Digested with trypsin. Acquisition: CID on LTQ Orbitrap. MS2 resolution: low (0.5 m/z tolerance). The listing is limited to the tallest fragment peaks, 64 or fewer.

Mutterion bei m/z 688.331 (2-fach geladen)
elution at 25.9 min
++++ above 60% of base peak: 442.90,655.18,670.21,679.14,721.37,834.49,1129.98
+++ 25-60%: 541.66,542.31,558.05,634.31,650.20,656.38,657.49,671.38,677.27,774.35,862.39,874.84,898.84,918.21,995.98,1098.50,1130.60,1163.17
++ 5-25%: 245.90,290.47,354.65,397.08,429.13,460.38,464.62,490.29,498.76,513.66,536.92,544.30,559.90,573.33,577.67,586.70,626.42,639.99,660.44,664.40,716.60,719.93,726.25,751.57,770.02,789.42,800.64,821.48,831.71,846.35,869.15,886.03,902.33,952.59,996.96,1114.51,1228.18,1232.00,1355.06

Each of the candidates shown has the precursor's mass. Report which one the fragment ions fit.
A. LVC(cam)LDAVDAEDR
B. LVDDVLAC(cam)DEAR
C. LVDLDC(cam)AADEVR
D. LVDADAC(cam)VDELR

Answer: B

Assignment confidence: secure
Fragment matches:
245.90,y2
490.29,y4
542.31,b5
650.20,y5
655.18,b6
656.38,b6 13C
679.14,p-H2O(2+)
721.37,y6
726.25,b7
834.49,y7
1130.60,b10
1163.17,y10